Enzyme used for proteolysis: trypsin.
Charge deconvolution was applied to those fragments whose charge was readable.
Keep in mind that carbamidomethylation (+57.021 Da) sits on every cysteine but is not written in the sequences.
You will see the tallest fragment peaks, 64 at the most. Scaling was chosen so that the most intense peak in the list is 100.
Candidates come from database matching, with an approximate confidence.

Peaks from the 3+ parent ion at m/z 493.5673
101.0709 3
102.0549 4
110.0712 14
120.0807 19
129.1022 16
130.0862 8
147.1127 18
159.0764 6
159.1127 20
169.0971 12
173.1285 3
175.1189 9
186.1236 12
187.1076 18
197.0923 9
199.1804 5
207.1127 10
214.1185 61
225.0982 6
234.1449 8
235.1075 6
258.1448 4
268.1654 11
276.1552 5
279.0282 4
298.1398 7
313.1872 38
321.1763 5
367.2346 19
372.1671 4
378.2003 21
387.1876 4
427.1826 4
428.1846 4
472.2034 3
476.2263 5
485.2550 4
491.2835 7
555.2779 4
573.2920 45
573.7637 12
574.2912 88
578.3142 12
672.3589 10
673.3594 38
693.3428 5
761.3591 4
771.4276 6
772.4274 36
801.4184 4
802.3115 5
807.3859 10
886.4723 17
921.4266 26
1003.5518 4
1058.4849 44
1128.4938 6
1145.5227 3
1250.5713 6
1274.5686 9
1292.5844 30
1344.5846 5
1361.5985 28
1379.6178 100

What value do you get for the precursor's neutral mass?
The value is 1477.680 Da, the product of (m/z − 1.00728) and 3.

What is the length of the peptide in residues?
A total of 14 residues.

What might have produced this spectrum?
VSFSHNNDSLGSSK
Probability: 99%

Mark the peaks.
147.1127 = y1 +K, 234.1449 = y2 +S, 321.1763 = y3 +S, 378.2003 = y4 +G, 491.2835 = y5 +L, 578.3142 = y6 +S, 693.3428 = y7 +D, 807.3859 = y8 +N, 921.4266 = y9 +N, 1058.4849 = y10 +H, 1145.5227 = y11 +S, 1292.5844 = y12 +F, 1379.6178 = y13 +S, 187.1076 = b2 +VS, 129.1022 = y1-H2O, 130.0862 = y1-NH3, 1128.4938 = y11-NH3, 1274.5686 = y12-H2O, 1361.5985 = y13-H2O, 169.0971 = b2-H2O, 159.1127 = a2, 207.1127 = int. SF-CO, 225.0982 = int. SH, 235.1075 = int. SF, 258.1448 = int. SLG, 372.1671 = int. FSH, 110.0712 = Imm-H, 120.0807 = Imm-F

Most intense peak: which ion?
The m/z 1379.6178 peak is y13, meaning the last 13 residues (SFSHNNDSLGSSK), charge 1+.